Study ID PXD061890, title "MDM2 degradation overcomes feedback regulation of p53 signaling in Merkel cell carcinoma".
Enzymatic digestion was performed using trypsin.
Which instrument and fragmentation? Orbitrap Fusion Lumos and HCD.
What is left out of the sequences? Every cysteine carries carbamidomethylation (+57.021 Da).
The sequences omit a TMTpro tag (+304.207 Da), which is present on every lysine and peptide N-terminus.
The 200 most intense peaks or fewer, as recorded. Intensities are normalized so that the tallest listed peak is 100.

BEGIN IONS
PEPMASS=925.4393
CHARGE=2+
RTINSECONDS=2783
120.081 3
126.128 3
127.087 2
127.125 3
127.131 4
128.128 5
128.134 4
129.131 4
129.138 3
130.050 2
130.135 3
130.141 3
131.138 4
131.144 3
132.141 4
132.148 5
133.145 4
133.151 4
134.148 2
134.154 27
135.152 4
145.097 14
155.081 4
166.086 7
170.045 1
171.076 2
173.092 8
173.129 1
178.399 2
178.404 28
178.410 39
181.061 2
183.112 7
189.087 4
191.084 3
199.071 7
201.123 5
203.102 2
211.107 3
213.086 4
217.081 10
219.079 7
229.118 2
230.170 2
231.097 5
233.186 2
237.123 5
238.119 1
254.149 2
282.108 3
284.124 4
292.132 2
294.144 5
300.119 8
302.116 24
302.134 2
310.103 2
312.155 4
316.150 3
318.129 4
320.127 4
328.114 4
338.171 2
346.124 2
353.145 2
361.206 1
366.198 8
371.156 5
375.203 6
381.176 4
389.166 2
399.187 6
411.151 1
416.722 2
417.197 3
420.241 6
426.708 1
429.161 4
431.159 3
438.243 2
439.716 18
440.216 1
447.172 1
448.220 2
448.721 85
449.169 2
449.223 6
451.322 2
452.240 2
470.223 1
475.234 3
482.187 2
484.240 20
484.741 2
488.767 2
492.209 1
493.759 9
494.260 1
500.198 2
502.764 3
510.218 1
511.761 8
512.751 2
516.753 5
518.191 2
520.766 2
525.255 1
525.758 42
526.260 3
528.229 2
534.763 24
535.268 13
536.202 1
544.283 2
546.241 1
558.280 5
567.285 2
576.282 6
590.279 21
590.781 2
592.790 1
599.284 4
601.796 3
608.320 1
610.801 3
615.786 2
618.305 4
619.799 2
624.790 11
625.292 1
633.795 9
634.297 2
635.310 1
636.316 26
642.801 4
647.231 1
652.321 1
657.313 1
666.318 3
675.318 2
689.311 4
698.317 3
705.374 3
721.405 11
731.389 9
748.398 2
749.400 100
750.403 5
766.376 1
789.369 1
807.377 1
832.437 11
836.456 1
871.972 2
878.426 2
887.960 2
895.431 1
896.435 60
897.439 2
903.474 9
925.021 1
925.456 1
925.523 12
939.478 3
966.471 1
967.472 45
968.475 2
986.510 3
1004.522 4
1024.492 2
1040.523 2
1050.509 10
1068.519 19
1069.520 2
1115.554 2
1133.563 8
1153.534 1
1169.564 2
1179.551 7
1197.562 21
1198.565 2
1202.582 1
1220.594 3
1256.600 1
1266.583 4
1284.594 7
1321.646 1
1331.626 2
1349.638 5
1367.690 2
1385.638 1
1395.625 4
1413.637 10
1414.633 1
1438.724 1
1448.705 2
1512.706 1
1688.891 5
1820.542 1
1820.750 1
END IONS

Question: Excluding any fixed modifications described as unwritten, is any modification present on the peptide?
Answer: Yes. Modification list: oxidation on M5.

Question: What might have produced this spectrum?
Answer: DDTIM(ox)ATESEVTAF - 0.99

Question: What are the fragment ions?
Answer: 166.086: y1 | 237.123: y2 | 338.171: y3 | 420.241: b1 | 636.316: b3 | 749.400: b4 | 896.435: b5 | 967.472: b6 | 1068.519: b7 | 1197.562: b8 | 1284.594: b9 | 1413.637: b10 | 1512.706: b11 | 618.305: b3-H2O | 731.389: b4-H2O | 832.437: b5-CH4SO | 878.426: b5-H2O | 903.474: b6-CH4SO | 1004.522: b7-CH4SO | 1050.509: b7-H2O | 1133.563: b8-CH4SO | 1179.551: b8-H2O | 1220.594: b9-CH4SO | 1266.583: b9-H2O | 1349.638: b10-CH4SO | 1395.625: b10-H2O | 1448.705: b11-CH4SO | 608.320: a3 | 721.405: a4 | 939.478: a6 | 1040.523: a7 | 1169.564: a8 | 1256.600: a9 | 1385.638: a10 | 284.124: ATE-H2O internal | 300.119: TES-H2O internal | 302.116: M(ox)AT-H2O internal | 302.134: ATE internal | 316.150: SEV internal | 318.129: TES internal | 320.127: M(ox)AT internal | 328.114: ESE-H2O internal | 346.124: ESE internal | 389.166: ATES internal | 417.197: SEVT internal | 447.172: TESE internal | 449.169: M(ox)ATE internal | 120.081: F immonium | 126.128: reporter ion | 127.125: reporter ion | 127.131: reporter ion | 128.128: reporter ion | 128.134: reporter ion | 129.131: reporter ion | 129.138: reporter ion | 130.135: reporter ion | 130.141: reporter ion | 131.138: reporter ion | 131.144: reporter ion | 132.141: reporter ion | 132.148: reporter ion | 133.145: reporter ion | 133.151: reporter ion | 134.148: reporter ion | 134.154: reporter ion | 135.152: reporter ion | 750.403: b4 isotope | 897.439: b5 isotope | 968.475: b6 isotope | 1069.520: b7 isotope | 1198.565: b8 isotope | 1414.633: b10 isotope

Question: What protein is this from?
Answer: Adenosine kinase (ADK, P55263), residues 286 to 299.